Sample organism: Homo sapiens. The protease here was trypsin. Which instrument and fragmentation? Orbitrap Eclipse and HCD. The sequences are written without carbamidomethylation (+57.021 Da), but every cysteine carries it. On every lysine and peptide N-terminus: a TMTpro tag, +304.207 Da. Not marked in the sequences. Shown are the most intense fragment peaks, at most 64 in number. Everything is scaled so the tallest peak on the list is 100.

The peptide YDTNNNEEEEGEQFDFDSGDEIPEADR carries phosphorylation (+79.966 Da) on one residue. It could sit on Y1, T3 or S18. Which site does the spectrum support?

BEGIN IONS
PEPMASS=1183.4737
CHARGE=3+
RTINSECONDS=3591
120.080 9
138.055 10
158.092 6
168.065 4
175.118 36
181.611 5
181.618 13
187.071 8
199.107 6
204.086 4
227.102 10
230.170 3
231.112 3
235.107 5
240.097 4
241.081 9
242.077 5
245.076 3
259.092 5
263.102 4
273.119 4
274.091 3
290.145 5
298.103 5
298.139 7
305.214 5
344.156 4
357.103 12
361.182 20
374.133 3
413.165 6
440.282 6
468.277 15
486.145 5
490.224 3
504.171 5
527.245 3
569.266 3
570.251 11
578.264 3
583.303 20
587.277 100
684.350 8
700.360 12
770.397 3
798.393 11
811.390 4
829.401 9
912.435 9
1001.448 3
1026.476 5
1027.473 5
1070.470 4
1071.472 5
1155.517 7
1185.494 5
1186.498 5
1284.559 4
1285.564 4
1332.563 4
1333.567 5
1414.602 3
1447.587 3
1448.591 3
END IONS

Agreement with b(3) at 684.350, b(4) at 798.393 and b(5) at 912.435 is found for S18 but not for T3. Looking at b(1) at 468.277, b(2) at 583.303 and b(4) at 798.393, the match is with S18, not with Y1. Site = S18; peptide = YDTNNNEEEEGEQFDFDS[Phospho]GDEIPEADR.

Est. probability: 0.99
Peak identities: 120.08 [Imm-F], 158.09 [y(1)-NH3], 175.12 [y(1)], 187.07 [internal EG], 199.11 [internal PE-CO], 227.10 [internal PE], 235.11 [internal FD-CO], 241.08 [internal EE-H2O], 245.08 [internal DE], 259.09 [internal EE], 263.10 [internal FD], 273.12 [y(2)-NH3], 290.15 [y(2)], 298.14 [internal PEA], 305.21 [tag ion], 344.16 [y(3)-NH3], 361.18 [y(3)], 413.17 [internal PEAD], 440.28 [a(1)], 468.28 [b(1)], 490.22 [y(4)], 569.27 [y(5)-H2O], 570.25 [y(5)-NH3], 583.30 [b(2)], 587.28 [y(5)], 684.35 [b(3)], 700.36 [y(6)], 770.40 [a(4)], 798.39 [b(4)], 811.39 [y(7)-H2O], 829.40 [y(7)], 912.44 [b(5)], 1001.45 [y(9)], 1026.48 [b(6)], 1027.47 [b(6) iso1], 1070.47 [y(10)-H3PO4], 1071.47 [y(10)-H3PO4 iso1], 1155.52 [b(7)], 1185.49 [y(11)-H3PO4], 1186.50 [y(11)-H3PO4 iso1], 1284.56 [b(8)], 1285.56 [b(8) iso1], 1332.56 [y(12)-H3PO4], 1333.57 [y(12)-H3PO4 iso1], 1447.59 [y(13)-H3PO4], 1448.59 [y(13)-H3PO4 iso1]